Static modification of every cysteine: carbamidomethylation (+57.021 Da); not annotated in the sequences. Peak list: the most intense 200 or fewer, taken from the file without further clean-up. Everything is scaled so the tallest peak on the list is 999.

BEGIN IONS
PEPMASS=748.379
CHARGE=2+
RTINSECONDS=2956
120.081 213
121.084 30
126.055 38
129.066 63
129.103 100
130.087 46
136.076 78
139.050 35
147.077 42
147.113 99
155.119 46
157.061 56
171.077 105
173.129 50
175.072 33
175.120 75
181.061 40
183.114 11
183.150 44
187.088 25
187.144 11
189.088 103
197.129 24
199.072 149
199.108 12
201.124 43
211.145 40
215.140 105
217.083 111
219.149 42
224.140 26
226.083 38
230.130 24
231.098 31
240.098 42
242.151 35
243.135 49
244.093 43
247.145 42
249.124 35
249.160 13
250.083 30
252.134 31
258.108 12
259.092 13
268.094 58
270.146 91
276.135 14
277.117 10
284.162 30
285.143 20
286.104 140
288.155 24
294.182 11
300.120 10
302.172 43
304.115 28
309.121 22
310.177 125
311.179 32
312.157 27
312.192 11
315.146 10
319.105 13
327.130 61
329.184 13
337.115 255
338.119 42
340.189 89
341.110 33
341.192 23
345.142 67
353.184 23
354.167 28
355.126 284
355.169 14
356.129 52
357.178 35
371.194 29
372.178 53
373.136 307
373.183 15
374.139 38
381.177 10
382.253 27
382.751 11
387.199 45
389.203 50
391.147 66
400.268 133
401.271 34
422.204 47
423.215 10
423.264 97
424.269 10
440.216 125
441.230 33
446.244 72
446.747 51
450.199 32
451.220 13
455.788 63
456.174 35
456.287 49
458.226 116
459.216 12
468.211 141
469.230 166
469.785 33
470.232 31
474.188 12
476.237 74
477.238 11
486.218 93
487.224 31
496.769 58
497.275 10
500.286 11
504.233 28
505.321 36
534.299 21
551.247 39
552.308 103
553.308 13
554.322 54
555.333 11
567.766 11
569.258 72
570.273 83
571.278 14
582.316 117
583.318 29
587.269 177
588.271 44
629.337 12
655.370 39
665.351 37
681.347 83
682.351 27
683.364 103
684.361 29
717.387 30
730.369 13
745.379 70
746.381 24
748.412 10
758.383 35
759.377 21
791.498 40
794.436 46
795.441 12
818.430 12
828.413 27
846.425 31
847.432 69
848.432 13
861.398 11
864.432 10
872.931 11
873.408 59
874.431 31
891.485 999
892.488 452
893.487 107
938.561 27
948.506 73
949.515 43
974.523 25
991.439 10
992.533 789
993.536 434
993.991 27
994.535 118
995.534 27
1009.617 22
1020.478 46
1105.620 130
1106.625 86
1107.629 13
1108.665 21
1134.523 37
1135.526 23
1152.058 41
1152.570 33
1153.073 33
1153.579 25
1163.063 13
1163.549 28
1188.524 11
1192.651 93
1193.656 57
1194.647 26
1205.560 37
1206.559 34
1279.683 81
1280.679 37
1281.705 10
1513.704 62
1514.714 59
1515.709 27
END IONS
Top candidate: ESSSITPLEELYK
Match confidence: confident
Formula: C66H106N14O25
Calculated mass: 1494.7454 Da
Residues the ladder does not order: E1-S2
Peak labels:
- y1-H2O+, 129.103
- y1-NH3+, 130.087
- Imm-Y, 136.076
- internal SS-CO, 147.077
- y1+, 147.113
- internal SS-H2O, 157.061
- internal SI-CO, 173.129
- internal SS, 175.072
- internal SI-H2O, 183.114
- internal PL-CO, 183.150
- internal IT-CO, 187.144
- a2+, 189.088
- internal IT-H2O, 197.129
- b2-H2O+, 199.072
- internal TP, 199.108
- internal SI, 201.124
- internal PL, 211.145
- internal IT, 215.140
- b2+, 217.083
- internal EE-CO, 231.098
- internal LE, 243.135
- internal EE, 259.092
- internal SSI-H2O, 270.146
- internal SIT-H2O, 284.162
- b3-H2O+, 286.104
- internal SSI, 288.155
- internal ITP-H2O, 294.182
- internal SIT, 302.172
- b3+, 304.115
- y2+, 310.177
- y2+ isotope, 311.179
- internal ITP, 312.192
- internal PLE, 340.189
- internal PLE isotope, 341.192
- internal LEE-H2O, 354.167
- internal LEE-H2O isotope, 355.169
- internal LEE, 372.178
- b4-H2O+, 373.136
- internal LEE isotope, 373.183
- b4-H2O+ isotope, 374.139
- y6-NH3++, 389.203
- b4+, 391.147
- y3+, 423.264
- y3+ isotope, 424.269
- y7++, 446.244
- y7++ isotope, 446.747
- internal PLEE, 469.230
- internal PLEE isotope, 470.232
- a5+, 476.237
- a5+ isotope, 477.238
- b5-H2O+, 486.218
- b5-H2O+ isotope, 487.224
- y8++, 496.769
- y8++ isotope, 497.275
- b5+, 504.233
- y4-H2O+, 534.299
- y4+, 552.308
- y4+ isotope, 553.308
- internal PLEEL, 582.316
- internal PLEEL isotope, 583.318
- b6-H2O+, 587.269
- b6-H2O+ isotope, 588.271
- y5+, 681.347
- y5+ isotope, 682.351
- internal PLEELY, 745.379
- internal PLEELY isotope, 746.381
- y6+, 794.436
- y6+ isotope, 795.441
- y7+, 891.485
- y7+ isotope, 892.488
- y7+ 2nd isotope, 893.487
- y8-H2O+, 974.523
- y8+, 992.533
- y8+ isotope, 993.536
- y8+ 2nd isotope, 994.535
- y8+ 3rd isotope, 995.534
- y9+, 1105.620
- y9+ isotope, 1106.625
- y9+ 2nd isotope, 1107.629
- y10+, 1192.651
- y10+ isotope, 1193.656
- y11+, 1279.683
- y11+ isotope, 1280.679

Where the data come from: The sample under study is from Homo sapiens. Fragment ions were generated by HCD.